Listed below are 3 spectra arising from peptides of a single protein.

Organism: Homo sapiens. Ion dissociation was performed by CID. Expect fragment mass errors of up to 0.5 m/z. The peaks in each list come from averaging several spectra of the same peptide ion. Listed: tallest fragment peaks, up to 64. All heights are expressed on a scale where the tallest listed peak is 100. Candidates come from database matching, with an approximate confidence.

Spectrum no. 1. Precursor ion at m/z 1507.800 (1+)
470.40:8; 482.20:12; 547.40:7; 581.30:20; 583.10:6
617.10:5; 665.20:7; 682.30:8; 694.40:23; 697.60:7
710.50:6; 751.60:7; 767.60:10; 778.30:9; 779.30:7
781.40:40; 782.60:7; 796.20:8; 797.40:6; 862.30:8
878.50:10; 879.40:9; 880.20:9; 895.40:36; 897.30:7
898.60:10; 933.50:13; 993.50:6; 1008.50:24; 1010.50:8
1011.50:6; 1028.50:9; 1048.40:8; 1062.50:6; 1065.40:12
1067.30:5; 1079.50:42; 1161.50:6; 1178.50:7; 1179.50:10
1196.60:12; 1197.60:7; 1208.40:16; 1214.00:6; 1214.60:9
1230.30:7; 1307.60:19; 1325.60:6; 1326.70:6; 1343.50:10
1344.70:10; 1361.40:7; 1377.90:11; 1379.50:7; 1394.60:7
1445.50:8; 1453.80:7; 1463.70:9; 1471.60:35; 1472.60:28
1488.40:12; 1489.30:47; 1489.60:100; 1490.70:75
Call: LSVEALNSLTGEFK
Probability correct: 0.99
Other candidates: none found
Explained peaks: 581.30 -> y5, 694.40 -> y6, 781.40 -> y7, 895.40 -> y8, 1008.50 -> y9, 1079.50 -> y10, 1307.60 -> y12, 1028.50 -> b10, 1214.60 -> b12, 1010.50 -> b10-18, 1196.60 -> b12-18, 1343.50 -> b13-18, 782.60 -> y7+i, 1011.50 -> b10-18+i, 1197.60 -> b12-18+i, 1344.70 -> b13-18+i

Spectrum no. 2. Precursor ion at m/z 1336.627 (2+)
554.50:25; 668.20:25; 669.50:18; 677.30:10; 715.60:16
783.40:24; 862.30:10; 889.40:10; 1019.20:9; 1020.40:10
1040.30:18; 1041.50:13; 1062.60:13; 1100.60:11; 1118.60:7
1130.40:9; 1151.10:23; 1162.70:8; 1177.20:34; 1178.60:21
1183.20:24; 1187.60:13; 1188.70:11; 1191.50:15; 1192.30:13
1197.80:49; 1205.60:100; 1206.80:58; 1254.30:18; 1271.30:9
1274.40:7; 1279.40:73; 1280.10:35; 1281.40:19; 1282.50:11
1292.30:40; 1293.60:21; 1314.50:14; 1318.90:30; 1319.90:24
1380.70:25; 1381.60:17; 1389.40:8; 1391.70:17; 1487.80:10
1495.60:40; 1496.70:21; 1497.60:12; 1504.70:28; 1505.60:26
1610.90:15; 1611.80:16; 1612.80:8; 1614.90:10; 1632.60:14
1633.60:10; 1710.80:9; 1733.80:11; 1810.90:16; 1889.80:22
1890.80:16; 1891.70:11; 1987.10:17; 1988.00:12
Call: DKETPSGFTVDDVIQTGVDNPGHPF
Probability correct: 0.99
Other candidates: none found
Explained peaks: 668.20 -> y6, 783.40 -> y7, 1040.30 -> y10, 1281.40 -> y12, 1380.70 -> y13, 1495.60 -> y14, 1810.90 -> y17, 1279.40 -> y24(2+), 862.30 -> b8, 1062.60 -> b10, 1177.20 -> b11, 1292.30 -> b12, 1391.70 -> b13, 1504.70 -> b14, 1632.60 -> b15, 1733.80 -> b16, 1889.80 -> b18, 1205.60 -> b23(2+), 1274.40 -> b12-18, 1041.50 -> y10+i, 1282.50 -> y12+i, 1381.60 -> y13+i, 1496.70 -> y14+i, 1505.60 -> b14+i, 1633.60 -> b15+i, 1890.80 -> b18+i

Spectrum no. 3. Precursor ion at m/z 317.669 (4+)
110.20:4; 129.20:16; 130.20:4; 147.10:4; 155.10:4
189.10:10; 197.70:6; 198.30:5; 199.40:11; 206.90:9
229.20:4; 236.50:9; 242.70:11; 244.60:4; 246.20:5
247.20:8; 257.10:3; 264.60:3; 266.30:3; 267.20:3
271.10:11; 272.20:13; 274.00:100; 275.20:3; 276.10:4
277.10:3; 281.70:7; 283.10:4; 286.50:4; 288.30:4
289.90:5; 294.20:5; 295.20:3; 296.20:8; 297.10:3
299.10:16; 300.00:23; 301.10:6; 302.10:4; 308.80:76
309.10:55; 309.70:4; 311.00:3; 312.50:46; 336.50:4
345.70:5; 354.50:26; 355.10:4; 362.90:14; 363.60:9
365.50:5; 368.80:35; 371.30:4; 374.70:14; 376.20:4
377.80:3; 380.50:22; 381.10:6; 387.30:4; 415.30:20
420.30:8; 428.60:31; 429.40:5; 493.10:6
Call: HGGYKPTDKHK
Probability correct: 0.90
Other candidates: none found
Explained peaks: 147.10 -> y1, 206.90 -> y3(2+), 363.60 -> y6(2+), 242.70 -> y6(3+), 415.30 -> b4, 272.20 -> b5(2+), 428.60 -> b8(2+), 374.70 -> b10(3+), 129.20 -> y1-18

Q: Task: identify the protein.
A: Creatine kinase M-type (CKM, P06732).

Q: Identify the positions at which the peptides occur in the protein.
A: DKETPSGFTVDDVIQTGVDNPGHPF (44-68), HGGYKPTDKHK (97-107), LSVEALNSLTGEFK (157-170).

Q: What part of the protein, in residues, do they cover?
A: That is 50 of 381 residues, so 13%.